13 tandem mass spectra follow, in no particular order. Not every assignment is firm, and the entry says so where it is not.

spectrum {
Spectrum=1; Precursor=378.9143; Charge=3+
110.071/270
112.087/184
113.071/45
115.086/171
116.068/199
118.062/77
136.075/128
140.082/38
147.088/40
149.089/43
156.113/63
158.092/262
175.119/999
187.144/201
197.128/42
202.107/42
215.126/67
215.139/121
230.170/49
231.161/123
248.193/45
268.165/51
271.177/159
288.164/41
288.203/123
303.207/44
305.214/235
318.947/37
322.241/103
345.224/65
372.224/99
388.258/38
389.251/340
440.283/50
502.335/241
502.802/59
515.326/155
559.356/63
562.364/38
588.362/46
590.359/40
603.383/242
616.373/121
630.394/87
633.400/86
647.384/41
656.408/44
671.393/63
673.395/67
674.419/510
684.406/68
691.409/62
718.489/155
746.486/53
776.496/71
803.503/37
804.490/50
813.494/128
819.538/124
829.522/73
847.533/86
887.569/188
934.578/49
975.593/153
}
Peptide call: [TMTpro]-ARTITLR
Match confidence: 90%
Modified residues: a TMTpro tag on the N-terminus
Monoisotopic mass: 1133.7205 Da
Backbone bonds with an ion: 5 of 6
From protein: Cell adhesion molecule DSCAM (Dscam, Q9ERC8)
Fragment matches: 175.12: y1, 288.20: y2, 389.25: y3, 502.34: y4, 603.38: y5, 633.40: b3, 746.49: b4, 847.53: b5, 158.09: y1-NH3, 271.18: y2-NH3, 372.22: y3-NH3, 515.33: b2-NH3, 616.37: b3-NH3, 829.52: b5-H2O, 718.49: a4, 819.54: a5, 112.09: immonium R-NH3, 305.21: whole tag

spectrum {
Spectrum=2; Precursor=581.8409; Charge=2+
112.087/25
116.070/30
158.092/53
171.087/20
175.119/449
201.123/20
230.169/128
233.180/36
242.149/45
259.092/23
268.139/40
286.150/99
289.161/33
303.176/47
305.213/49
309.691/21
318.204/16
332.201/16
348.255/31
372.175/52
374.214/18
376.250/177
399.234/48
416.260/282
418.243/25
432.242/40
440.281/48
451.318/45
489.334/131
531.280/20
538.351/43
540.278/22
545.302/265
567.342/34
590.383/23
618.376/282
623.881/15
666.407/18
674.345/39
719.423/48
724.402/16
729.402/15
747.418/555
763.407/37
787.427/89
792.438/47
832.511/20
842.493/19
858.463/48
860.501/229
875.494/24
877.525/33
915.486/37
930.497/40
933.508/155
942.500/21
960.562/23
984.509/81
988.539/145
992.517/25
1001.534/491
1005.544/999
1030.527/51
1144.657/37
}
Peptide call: [TMTpro]-ALEELQR
Match confidence: 90%
Modified residues: a TMTpro tag on the N-terminus
Monoisotopic mass: 1161.6678 Da
Backbone bonds with an ion: 6 of 6
Fragment matches: 175.12: y1, 303.18: y2, 416.26: y3, 545.30: y4, 674.35: y5, 787.43: y6, 376.25: b1, 489.33: b2, 618.38: b3, 747.42: b4, 860.50: b5, 158.09: y1-NH3, 286.15: y2-NH3, 399.23: y3-NH3, 729.40: b4-H2O, 842.49: b5-H2O, 348.26: a1, 590.38: a3, 719.42: a4, 832.51: a5, 242.15: LQ internal, 259.09: EE internal, 372.18: LEE internal, 112.09: immonium R-NH3, 305.21: whole tag

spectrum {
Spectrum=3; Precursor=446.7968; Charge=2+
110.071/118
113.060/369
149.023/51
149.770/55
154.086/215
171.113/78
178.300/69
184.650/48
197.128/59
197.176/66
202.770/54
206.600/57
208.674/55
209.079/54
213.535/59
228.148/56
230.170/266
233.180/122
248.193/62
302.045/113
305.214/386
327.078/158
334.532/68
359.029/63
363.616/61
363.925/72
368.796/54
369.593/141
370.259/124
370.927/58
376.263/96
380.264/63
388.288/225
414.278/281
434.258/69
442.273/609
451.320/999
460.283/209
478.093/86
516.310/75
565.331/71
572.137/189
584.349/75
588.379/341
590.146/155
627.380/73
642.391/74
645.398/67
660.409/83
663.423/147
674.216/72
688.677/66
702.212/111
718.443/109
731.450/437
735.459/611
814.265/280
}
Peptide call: no reliable match

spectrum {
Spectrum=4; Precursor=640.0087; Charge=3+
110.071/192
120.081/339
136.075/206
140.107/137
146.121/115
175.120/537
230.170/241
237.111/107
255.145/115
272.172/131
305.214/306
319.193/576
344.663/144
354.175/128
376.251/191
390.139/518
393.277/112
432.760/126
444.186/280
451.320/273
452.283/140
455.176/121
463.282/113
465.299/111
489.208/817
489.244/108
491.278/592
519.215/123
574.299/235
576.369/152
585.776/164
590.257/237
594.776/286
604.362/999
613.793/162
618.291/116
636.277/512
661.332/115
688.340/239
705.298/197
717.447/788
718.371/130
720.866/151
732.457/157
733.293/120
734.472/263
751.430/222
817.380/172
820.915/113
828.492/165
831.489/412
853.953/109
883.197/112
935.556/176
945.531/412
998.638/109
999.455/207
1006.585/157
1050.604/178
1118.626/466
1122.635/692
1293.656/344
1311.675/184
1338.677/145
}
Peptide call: not identified

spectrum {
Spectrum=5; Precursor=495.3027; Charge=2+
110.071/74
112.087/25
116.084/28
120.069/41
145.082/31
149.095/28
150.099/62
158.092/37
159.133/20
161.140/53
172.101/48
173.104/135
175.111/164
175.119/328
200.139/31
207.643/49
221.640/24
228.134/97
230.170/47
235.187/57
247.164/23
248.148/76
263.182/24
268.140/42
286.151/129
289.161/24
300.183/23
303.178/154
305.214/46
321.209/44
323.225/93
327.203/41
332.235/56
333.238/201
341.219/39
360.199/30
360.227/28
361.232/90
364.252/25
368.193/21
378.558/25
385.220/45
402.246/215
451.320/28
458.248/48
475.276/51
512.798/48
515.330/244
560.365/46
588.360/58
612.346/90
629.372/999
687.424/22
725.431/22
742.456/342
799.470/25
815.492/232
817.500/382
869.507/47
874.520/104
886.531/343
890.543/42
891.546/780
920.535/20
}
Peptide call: unknown

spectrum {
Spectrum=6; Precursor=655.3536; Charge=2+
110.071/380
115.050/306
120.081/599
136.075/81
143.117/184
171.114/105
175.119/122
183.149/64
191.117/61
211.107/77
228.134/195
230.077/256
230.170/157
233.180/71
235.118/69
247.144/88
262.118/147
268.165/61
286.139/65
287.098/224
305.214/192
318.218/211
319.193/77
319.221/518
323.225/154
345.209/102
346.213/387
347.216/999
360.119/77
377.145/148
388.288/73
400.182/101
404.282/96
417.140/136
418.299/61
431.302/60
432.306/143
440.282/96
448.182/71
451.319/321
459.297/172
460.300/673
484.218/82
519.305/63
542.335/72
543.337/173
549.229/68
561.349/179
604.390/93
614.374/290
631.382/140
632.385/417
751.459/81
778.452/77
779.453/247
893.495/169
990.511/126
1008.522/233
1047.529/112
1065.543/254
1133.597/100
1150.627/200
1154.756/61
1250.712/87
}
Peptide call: no reliable match

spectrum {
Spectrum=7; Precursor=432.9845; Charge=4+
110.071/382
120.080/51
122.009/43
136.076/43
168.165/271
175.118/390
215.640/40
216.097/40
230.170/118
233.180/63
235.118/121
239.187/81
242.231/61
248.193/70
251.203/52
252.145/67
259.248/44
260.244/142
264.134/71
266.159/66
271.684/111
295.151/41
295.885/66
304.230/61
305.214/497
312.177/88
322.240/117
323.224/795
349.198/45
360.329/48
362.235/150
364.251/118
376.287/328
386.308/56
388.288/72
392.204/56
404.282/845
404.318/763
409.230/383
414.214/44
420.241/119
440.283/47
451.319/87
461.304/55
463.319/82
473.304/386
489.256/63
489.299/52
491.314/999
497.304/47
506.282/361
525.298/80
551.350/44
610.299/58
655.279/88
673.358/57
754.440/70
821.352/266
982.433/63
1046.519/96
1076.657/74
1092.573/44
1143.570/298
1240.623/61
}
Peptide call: no peptide assigned

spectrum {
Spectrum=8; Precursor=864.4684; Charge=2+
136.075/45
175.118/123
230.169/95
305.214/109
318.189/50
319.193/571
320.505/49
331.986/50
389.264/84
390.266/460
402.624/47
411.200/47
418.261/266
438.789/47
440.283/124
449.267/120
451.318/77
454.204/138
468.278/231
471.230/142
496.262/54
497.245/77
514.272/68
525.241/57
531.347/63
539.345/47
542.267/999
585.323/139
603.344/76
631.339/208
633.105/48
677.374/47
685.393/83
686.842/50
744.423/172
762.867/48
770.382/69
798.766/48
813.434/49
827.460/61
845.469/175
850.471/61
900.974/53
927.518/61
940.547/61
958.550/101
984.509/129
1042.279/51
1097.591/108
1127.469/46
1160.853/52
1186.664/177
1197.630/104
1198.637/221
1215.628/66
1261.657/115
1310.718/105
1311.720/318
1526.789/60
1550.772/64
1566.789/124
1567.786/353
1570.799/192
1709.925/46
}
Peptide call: unassigned

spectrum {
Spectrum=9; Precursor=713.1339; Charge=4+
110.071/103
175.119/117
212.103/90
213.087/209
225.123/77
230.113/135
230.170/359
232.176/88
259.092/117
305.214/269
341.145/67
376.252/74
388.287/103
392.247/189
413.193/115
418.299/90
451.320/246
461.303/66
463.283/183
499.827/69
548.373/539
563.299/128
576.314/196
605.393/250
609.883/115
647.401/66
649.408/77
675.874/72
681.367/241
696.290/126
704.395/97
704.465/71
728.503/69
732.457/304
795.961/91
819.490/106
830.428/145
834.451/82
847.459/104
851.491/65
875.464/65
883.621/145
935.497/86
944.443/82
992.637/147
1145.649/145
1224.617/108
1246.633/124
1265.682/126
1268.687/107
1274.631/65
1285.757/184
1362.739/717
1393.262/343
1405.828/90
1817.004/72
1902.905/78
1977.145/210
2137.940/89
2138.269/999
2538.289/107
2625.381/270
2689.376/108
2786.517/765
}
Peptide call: [TMTpro]-EEQRPSNEVTM[Oxidation]ETDK[TMTpro]K[TMTpro]
Match confidence: 90%
Modified residues: a TMTpro tag on the N-terminus, oxidation on M11, a TMTpro tag on K15 and a TMTpro tag on K16
Monoisotopic mass: 2848.5058 Da
Backbone bonds with an ion: 6 of 15
From protein: Protein FAM114A2 (Fam114a2, Q8VE88)
Fragment matches: 451.32: y1, 883.62: y2, 499.83: y3++, 563.30: b2, 847.46: b4, 1274.63: b8, 830.43: b4-NH3, 1902.91: b14-CH4SO, 1246.63: a8, 305.21: whole tag

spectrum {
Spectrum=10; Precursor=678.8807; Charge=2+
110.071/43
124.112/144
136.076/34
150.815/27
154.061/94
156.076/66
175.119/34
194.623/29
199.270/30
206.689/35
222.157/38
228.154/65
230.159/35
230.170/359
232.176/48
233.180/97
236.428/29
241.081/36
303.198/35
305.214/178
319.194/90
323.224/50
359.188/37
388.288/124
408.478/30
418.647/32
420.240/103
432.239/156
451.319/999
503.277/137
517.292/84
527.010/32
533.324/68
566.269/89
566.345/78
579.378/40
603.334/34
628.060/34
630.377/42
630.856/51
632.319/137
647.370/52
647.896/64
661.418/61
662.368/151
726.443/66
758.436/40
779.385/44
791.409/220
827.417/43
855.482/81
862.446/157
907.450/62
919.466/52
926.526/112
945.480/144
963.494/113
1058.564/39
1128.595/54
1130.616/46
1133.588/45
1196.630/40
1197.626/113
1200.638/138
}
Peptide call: no reliable match

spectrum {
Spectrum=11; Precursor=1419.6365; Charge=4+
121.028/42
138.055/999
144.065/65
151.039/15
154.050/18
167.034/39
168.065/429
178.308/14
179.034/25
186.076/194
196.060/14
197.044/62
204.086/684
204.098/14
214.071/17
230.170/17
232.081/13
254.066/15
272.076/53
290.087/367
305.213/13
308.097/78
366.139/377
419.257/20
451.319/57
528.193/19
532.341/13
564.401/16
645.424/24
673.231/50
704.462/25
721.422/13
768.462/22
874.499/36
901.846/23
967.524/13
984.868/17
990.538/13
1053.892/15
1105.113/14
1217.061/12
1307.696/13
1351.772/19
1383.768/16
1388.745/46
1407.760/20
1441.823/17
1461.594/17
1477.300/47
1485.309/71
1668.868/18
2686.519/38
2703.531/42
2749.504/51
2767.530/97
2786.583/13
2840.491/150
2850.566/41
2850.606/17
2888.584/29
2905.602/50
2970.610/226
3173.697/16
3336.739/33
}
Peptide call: no confident match

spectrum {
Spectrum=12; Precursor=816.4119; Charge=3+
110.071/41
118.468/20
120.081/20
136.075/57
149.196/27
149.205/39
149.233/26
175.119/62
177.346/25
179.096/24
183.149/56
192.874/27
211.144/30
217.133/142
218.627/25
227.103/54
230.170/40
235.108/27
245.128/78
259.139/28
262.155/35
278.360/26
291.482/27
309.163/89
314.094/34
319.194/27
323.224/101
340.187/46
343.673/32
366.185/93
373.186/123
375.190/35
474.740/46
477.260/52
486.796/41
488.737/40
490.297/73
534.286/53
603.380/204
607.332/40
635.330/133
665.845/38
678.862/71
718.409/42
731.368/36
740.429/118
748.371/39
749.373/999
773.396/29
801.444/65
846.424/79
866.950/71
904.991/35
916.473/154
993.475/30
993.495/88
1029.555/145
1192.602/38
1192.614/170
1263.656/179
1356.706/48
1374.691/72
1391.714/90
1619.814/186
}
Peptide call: not identified

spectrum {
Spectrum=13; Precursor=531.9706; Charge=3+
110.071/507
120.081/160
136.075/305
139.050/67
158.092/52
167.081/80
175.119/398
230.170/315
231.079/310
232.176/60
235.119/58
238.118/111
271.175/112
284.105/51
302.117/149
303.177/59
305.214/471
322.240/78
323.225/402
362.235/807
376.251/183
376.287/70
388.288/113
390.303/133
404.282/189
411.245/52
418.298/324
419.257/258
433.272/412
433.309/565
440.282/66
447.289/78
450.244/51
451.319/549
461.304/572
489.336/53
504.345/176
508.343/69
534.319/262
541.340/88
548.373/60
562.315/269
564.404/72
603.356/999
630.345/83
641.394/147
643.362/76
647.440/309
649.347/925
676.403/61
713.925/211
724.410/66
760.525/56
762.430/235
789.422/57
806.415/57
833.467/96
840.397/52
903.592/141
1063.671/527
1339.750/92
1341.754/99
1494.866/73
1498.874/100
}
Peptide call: no peptide assigned

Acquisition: The sample comes from Mus musculus. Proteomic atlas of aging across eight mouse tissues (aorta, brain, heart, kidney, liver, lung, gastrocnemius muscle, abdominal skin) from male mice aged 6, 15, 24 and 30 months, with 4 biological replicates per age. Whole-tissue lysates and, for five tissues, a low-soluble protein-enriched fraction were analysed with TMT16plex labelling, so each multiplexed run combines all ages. The enzyme used for digestion was trypsin. The peptides were measured on Orbitrap Fusion Lumos.